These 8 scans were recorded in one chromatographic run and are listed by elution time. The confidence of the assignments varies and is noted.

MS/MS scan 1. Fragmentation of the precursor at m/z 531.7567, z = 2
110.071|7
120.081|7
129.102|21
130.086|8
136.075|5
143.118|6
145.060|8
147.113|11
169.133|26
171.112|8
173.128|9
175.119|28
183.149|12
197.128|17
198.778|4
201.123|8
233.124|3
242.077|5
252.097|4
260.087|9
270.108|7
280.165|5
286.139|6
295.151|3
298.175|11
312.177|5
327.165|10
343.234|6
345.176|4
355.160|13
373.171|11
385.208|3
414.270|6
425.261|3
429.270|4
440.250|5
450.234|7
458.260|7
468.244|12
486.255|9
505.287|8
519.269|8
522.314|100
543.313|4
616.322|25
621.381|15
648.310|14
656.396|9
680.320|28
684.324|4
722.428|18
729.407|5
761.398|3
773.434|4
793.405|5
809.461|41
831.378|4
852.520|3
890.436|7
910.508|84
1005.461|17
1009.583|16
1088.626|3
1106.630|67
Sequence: DGPIGM(+15.99)IGMR
Probability correct: 0.65
Lower-ranked matches: DGPIGMIGM(+15.99)R - 0.25
Labelled peaks (top candidate):
110.071|7 [?]
120.081|7 [?]
129.102|21 [?]
130.086|8 [?]
136.075|5 [?]
143.118|6 [?]
145.060|8 [a2]
147.113|11 [?]
169.133|26 [?]
171.112|8 [?]
173.128|9 [?]
175.119|28 [y1]
183.149|12 [?]
197.128|17 [?]
198.778|4 [?]
201.123|8 [?]
233.124|3 [?]
242.077|5 [?]
252.097|4 [b3-18]
260.087|9 [?]
270.108|7 [b3]
280.165|5 [?]
286.139|6 [?]
295.151|3 [?]
298.175|11 [?]
312.177|5 [?]
327.165|10 [?]
343.234|6 [?]
345.176|4 [?]
355.160|13 [?]
373.171|11 [?]
385.208|3 [?]
414.270|6 [?]
425.261|3 [?]
429.270|4 [?]
440.250|5 [?]
450.234|7 [?]
458.260|7 [?]
468.244|12 [?]
486.255|9 [?]
505.287|8 [?]
519.269|8 [?]
522.314|100 [?]
543.313|4 [?]
616.322|25 [y6-64]
621.381|15 [?]
648.310|14 [?]
656.396|9 [?]
680.320|28 [y6]
684.324|4 [?]
722.428|18 [?]
729.407|5 [y7-64]
761.398|3 [?]
773.434|4 [?]
793.405|5 [y7]
809.461|41 [?]
831.378|4 [?]
852.520|3 [?]
890.436|7 [?]
910.508|84 [?]
1005.461|17 [?]
1009.583|16 [?]
1088.626|3 [?]
1106.630|67 [?]
Probable second peptide in the scan: IGDSIPVTSTVPLHR (3+), giving b2 171.112, b3 286.139, y2 312.177, b4 373.171, y3 425.261, b5 486.255, y4 522.314, y5 621.381, y6 722.428, y7 809.461, y8 910.508, y9 1009.583, y10 1106.630

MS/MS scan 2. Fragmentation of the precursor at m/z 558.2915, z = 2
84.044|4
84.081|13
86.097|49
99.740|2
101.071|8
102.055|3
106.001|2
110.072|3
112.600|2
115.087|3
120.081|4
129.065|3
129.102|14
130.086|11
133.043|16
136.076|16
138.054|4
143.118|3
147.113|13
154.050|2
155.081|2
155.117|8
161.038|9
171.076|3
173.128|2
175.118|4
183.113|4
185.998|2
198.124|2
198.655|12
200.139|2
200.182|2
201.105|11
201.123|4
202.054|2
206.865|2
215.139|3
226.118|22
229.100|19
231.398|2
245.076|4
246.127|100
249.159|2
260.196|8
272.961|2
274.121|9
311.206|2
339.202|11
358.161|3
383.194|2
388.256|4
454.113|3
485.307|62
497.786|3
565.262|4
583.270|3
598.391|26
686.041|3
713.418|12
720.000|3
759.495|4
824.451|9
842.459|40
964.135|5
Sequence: C(+57.02)IEDLPQIK
Probability correct: 0.99
Labelled peaks:
84.044|4 [imm(E-18)]
84.081|13 [imm(K-17)]
86.097|49 [imm(L/I)]
99.740|2 [?]
101.071|8 [imm(Q)]
102.055|3 [imm(E)]
106.001|2 [?]
110.072|3 [?]
112.600|2 [?]
115.087|3 [?]
120.081|4 [?]
129.065|3 [?]
129.102|14 [y1-18]
130.086|11 [y1-17]
133.043|16 [a1]
136.076|16 [?]
138.054|4 [?]
143.118|3 [?]
147.113|13 [y1]
154.050|2 [?]
155.081|2 [?]
155.117|8 [?]
161.038|9 [?]
171.076|3 [?]
173.128|2 [?]
175.118|4 [?]
183.113|4 [?]
185.998|2 [?]
198.124|2 [internal PQ-28]
198.655|12 [?]
200.139|2 [?]
200.182|2 [?]
201.105|11 [?]
201.123|4 [?]
202.054|2 [?]
206.865|2 [?]
215.139|3 [?]
226.118|22 [internal PQ]
229.100|19 [?]
231.398|2 [?]
245.076|4 [internal ED]
246.127|100 [a2]
249.159|2 [?]
260.196|8 [y2]
272.961|2 [?]
274.121|9 [b2]
311.206|2 [?]
339.202|11 [internal LPQ]
358.161|3 [internal IED]
383.194|2 [?]
388.256|4 [y3]
454.113|3 [?]
485.307|62 [y4]
497.786|3 [?]
565.262|4 [?]
583.270|3 [?]
598.391|26 [y5]
686.041|3 [?]
713.418|12 [y6]
720.000|3 [?]
759.495|4 [?]
824.451|9 [y7-18]
842.459|40 [y7]
964.135|5 [?]

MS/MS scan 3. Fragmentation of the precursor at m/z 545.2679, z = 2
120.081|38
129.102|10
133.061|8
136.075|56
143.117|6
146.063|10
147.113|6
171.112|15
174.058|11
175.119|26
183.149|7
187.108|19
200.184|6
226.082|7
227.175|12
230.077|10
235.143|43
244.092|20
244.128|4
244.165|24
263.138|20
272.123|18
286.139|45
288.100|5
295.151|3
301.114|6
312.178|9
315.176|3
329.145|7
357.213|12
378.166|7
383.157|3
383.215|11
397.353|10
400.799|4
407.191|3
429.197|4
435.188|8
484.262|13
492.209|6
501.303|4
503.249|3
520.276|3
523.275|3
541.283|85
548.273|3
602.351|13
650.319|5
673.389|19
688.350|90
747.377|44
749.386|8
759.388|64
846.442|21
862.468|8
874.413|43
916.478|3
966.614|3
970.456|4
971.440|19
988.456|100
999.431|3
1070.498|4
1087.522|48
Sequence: (+42.01)-MNEATGSLPK
Probability correct: 0.90
Labelled peaks:
120.081|38 [?]
129.102|10 [y1-18]
133.061|8 [?]
136.075|56 [?]
143.117|6 [?]
146.063|10 [a1]
147.113|6 [y1]
171.112|15 [?]
174.058|11 [b1]
175.119|26 [?]
183.149|7 [?]
187.108|19 [?]
200.184|6 [?]
226.082|7 [?]
227.175|12 [?]
230.077|10 [?]
235.143|43 [?]
244.092|20 [?]
244.128|4 [?]
244.165|24 [y2]
263.138|20 [?]
272.123|18 [?]
286.139|45 [?]
288.100|5 [b2]
295.151|3 [?]
301.114|6 [?]
312.178|9 [?]
315.176|3 [?]
329.145|7 [?]
357.213|12 [?]
378.166|7 [?]
383.157|3 [?]
383.215|11 [?]
397.353|10 [?]
400.799|4 [?]
407.191|3 [?]
429.197|4 [?]
435.188|8 [?]
484.262|13 [?]
492.209|6 [?]
501.303|4 [y5]
503.249|3 [?]
520.276|3 [?]
523.275|3 [?]
541.283|85 [?]
548.273|3 [?]
602.351|13 [y6]
650.319|5 [?]
673.389|19 [y7]
688.350|90 [?]
747.377|44 [?]
749.386|8 [?]
759.388|64 [?]
846.442|21 [?]
862.468|8 [?]
874.413|43 [?]
916.478|3 [y9]
966.614|3 [?]
970.456|4 [?]
971.440|19 [?]
988.456|100 [?]
999.431|3 [?]
1070.498|4 [?]
1087.522|48 [?]
Probable second peptide in the scan: LGDVYVNDAFGTAHR (3+), giving b2 171.112, y1 175.119, b3 286.139, y2 312.178, y3 383.215, y4 484.262, y5 541.283, b5 548.273, y6 688.350, y7 759.388, y8 874.413, y9 988.456, y10 1087.522

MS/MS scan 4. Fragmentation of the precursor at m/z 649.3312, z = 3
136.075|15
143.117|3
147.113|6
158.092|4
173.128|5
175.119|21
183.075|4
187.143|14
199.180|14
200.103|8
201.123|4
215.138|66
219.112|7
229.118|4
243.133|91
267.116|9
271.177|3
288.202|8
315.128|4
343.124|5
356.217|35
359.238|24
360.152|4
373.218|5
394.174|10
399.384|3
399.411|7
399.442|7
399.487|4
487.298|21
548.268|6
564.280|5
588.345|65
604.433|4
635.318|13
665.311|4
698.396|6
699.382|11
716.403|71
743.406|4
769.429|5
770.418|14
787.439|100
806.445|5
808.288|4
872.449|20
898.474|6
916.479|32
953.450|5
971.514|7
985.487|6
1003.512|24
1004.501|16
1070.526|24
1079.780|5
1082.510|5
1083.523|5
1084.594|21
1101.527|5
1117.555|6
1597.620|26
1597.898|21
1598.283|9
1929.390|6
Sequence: LELIDSGTNSEAQTQALR
Probability correct: 0.99
Labelled peaks:
136.075|15 [?]
143.117|3 [?]
147.113|6 [?]
158.092|4 [y1-17]
173.128|5 [?]
175.119|21 [y1]
183.075|4 [?]
187.143|14 [?]
199.180|14 [?]
200.103|8 [internal AQ]
201.123|4 [internal ID-28]
215.138|66 [a2]
219.112|7 [?]
229.118|4 [internal ID]
243.133|91 [b2]
267.116|9 [?]
271.177|3 [y2-17]
288.202|8 [y2]
315.128|4 [?]
343.124|5 [?]
356.217|35 [b3]
359.238|24 [y3]
360.152|4 [internal SGTN]
373.218|5 [?]
394.174|10 [?]
399.384|3 [?]
399.411|7 [?]
399.442|7 [?]
399.487|4 [?]
487.298|21 [y4]
548.268|6 [?]
564.280|5 [?]
588.345|65 [y5]
604.433|4 [?]
635.318|13 [?]
665.311|4 [?]
698.396|6 [y6-18]
699.382|11 [y6-17]
716.403|71 [y6]
743.406|4 [?]
769.429|5 [y7-18]
770.418|14 [y7-17]
787.439|100 [y7]
806.445|5 [?]
808.288|4 [?]
872.449|20 [?]
898.474|6 [y8-18]
916.479|32 [y8]
953.450|5 [?]
971.514|7 [?]
985.487|6 [?]
1003.512|24 [y9]
1004.501|16 [?]
1070.526|24 [?]
1079.780|5 [?]
1082.510|5 [?]
1083.523|5 [?]
1084.594|21 [?]
1101.527|5 [?]
1117.555|6 [y10]
1597.620|26 [?]
1597.898|21 [?]
1598.283|9 [?]
1929.390|6 [?]

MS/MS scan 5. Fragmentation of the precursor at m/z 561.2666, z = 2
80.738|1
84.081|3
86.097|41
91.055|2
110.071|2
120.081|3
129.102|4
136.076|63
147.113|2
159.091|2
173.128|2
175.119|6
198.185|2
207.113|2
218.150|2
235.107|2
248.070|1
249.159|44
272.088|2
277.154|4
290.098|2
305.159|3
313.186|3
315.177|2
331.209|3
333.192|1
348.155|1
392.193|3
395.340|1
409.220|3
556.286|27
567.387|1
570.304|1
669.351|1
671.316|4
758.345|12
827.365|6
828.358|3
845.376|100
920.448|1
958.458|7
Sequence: YISSDFSFR
Probability correct: 0.99
Labelled peaks:
80.738|1 [?]
84.081|3 [?]
86.097|41 [imm(L/I)]
91.055|2 [?]
110.071|2 [?]
120.081|3 [imm(F)]
129.102|4 [?]
136.076|63 [imm(Y)]
147.113|2 [?]
159.091|2 [?]
173.128|2 [?]
175.119|6 [y1]
198.185|2 [?]
207.113|2 [internal FS-28]
218.150|2 [?]
235.107|2 [internal FS]
248.070|1 [?]
249.159|44 [a2]
272.088|2 [internal SSD-18]
277.154|4 [b2]
290.098|2 [internal SSD]
305.159|3 [y2-17]
313.186|3 [?]
315.177|2 [?]
331.209|3 [?]
333.192|1 [?]
348.155|1 [?]
392.193|3 [y3-17]
395.340|1 [?]
409.220|3 [y3]
556.286|27 [y4]
567.387|1 [?]
570.304|1 [?]
669.351|1 [?]
671.316|4 [y5]
758.345|12 [y6]
827.365|6 [y7-18]
828.358|3 [y7-17]
845.376|100 [y7]
920.448|1 [?]
958.458|7 [y8]

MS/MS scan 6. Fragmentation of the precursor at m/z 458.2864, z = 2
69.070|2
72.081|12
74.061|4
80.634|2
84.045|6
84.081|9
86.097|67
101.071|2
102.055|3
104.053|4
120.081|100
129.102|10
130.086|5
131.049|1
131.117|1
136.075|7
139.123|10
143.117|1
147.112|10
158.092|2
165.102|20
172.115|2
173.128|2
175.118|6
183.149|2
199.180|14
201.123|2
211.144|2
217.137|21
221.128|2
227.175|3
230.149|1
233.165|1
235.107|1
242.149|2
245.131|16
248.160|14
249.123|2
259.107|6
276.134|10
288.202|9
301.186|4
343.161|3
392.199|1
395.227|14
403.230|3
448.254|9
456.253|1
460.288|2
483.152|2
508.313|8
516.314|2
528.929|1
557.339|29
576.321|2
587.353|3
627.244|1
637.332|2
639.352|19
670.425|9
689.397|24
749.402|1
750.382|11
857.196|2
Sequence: LILQFGPK
Probability correct: 0.98
Labelled peaks:
69.070|2 [?]
72.081|12 [?]
74.061|4 [?]
80.634|2 [?]
84.045|6 [imm(Q-17)]
84.081|9 [imm(K-17)]
86.097|67 [imm(L/I)]
101.071|2 [imm(Q)]
102.055|3 [?]
104.053|4 [?]
120.081|100 [imm(F)]
129.102|10 [y1-18]
130.086|5 [y1-17]
131.049|1 [?]
131.117|1 [?]
136.075|7 [?]
139.123|10 [?]
143.117|1 [?]
147.112|10 [y1]
158.092|2 [?]
165.102|20 [?]
172.115|2 [?]
173.128|2 [?]
175.118|6 [?]
183.149|2 [?]
199.180|14 [a2]
201.123|2 [?]
211.144|2 [?]
217.137|21 [?]
221.128|2 [?]
227.175|3 [b2]
230.149|1 [?]
233.165|1 [?]
235.107|1 [?]
242.149|2 [internal LQ]
245.131|16 [?]
248.160|14 [?]
249.123|2 [?]
259.107|6 [?]
276.134|10 [internal QF]
288.202|9 [?]
301.186|4 [y3]
343.161|3 [?]
392.199|1 [?]
395.227|14 [?]
403.230|3 [?]
448.254|9 [y4]
456.253|1 [?]
460.288|2 [?]
483.152|2 [?]
508.313|8 [?]
516.314|2 [?]
528.929|1 [?]
557.339|29 [?]
576.321|2 [?]
587.353|3 [?]
627.244|1 [?]
637.332|2 [?]
639.352|19 [?]
670.425|9 [?]
689.397|24 [y6]
749.402|1 [?]
750.382|11 [?]
857.196|2 [?]

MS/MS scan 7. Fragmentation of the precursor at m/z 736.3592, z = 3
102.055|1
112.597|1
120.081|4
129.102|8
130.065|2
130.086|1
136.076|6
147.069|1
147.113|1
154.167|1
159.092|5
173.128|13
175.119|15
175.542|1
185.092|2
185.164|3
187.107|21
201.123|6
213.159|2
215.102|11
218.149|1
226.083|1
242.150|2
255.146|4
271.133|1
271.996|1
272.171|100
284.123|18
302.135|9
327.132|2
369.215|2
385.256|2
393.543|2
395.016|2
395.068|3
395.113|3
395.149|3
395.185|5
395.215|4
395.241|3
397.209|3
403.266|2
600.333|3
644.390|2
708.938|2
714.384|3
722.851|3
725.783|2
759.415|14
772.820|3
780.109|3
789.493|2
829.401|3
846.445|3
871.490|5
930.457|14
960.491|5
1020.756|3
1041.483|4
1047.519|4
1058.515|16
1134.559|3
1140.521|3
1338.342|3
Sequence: KEEVSSWLNSSNSPYNPIR
Probability correct: 0.85
Labelled peaks:
102.055|1 [imm(E)]
112.597|1 [?]
120.081|4 [?]
129.102|8 [?]
130.065|2 [?]
130.086|1 [?]
136.076|6 [imm(Y)]
147.069|1 [?]
147.113|1 [?]
154.167|1 [?]
159.092|5 [imm(W)]
173.128|13 [?]
175.119|15 [y1]
175.542|1 [?]
185.092|2 [b3-18(2+)]
185.164|3 [?]
187.107|21 [?]
201.123|6 [?]
213.159|2 [?]
215.102|11 [?]
218.149|1 [?]
226.083|1 [?]
242.150|2 [?]
255.146|4 [?]
271.133|1 [?]
271.996|1 [?]
272.171|100 [?]
284.123|18 [?]
302.135|9 [?]
327.132|2 [?]
369.215|2 [?]
385.256|2 [y3]
393.543|2 [?]
395.016|2 [?]
395.068|3 [?]
395.113|3 [?]
395.149|3 [?]
395.185|5 [?]
395.215|4 [?]
395.241|3 [?]
397.209|3 [?]
403.266|2 [?]
600.333|3 [?]
644.390|2 [?]
708.938|2 [?]
714.384|3 [?]
722.851|3 [?]
725.783|2 [?]
759.415|14 [y6]
772.820|3 [?]
780.109|3 [?]
789.493|2 [?]
829.401|3 [?]
846.445|3 [y7]
871.490|5 [?]
930.457|14 [?]
960.491|5 [y8]
1020.756|3 [?]
1041.483|4 [?]
1047.519|4 [y9]
1058.515|16 [?]
1134.559|3 [y10]
1140.521|3 [?]
1338.342|3 [?]
Probable second peptide in the scan: DVSIQTDVDLDPR (2+), giving b2 215.102, y2 272.171, b3 302.135, y7 829.401, y8 930.457, y9 1058.515

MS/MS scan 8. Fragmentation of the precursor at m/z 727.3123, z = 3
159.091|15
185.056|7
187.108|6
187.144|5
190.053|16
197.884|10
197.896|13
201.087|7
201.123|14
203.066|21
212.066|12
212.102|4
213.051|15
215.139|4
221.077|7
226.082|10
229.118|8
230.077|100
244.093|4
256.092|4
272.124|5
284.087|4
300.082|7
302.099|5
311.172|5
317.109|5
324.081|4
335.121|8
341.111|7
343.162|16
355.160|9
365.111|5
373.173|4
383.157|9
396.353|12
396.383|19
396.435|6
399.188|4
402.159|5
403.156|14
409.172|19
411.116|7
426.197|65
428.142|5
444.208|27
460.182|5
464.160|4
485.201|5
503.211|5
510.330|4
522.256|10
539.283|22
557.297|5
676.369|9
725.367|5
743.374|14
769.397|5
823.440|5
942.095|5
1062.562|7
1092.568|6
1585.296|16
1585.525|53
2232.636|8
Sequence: DNLTLWASDQTAEGDVENDS
Probability correct: 0.90
Labelled peaks:
159.091|15 [imm(W)]
185.056|7 [?]
187.108|6 [?]
187.144|5 [internal LT-28]
190.053|16 [?]
197.884|10 [?]
197.896|13 [?]
201.087|7 [internal AE]
201.123|14 [internal VE-28]
203.066|21 [y2-18]
212.066|12 [b2-18]
212.102|4 [?]
213.051|15 [b2-17]
215.139|4 [internal LT]
221.077|7 [y2]
226.082|10 [?]
229.118|8 [internal VE]
230.077|100 [b2]
244.093|4 [internal DQ]
256.092|4 [?]
272.124|5 [internal GDV]
284.087|4 [internal EGD-18]
300.082|7 [?]
302.099|5 [internal EGD]
311.172|5 [?]
317.109|5 [y3-18]
324.081|4 [?]
335.121|8 [y3]
341.111|7 [?]
343.162|16 [b3]
355.160|9 [?]
365.111|5 [?]
373.173|4 [?]
383.157|9 [?]
396.353|12 [?]
396.383|19 [?]
396.435|6 [?]
399.188|4 [?]
402.159|5 [internal ASDQ]
403.156|14 [?]
409.172|19 [?]
411.116|7 [?]
426.197|65 [b4-18]
428.142|5 [?]
444.208|27 [b4]
460.182|5 [internal WASD]
464.160|4 [y4]
485.201|5 [?]
503.211|5 [?]
510.330|4 [?]
522.256|10 [?]
539.283|22 [b5-18]
557.297|5 [b5]
676.369|9 [?]
725.367|5 [b6-18]
743.374|14 [b6]
769.397|5 [?]
823.440|5 [?]
942.095|5 [?]
1062.562|7 [?]
1092.568|6 [?]
1585.296|16 [?]
1585.525|53 [?]
2232.636|8 [?]

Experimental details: Sample source (organism): Schistosoma mansoni. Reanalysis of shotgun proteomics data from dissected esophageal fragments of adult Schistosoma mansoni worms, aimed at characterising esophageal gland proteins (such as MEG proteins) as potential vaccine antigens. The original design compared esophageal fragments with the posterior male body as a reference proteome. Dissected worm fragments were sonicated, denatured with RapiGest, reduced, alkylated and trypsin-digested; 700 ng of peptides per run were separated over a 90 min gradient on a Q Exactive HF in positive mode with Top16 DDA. Sample conditions: material: esophageal fragment of adult worm; time: adult, 45 days after mouse infection. Proteolytic enzyme: trypsin. The mass spectrometer was Q Exactive HF.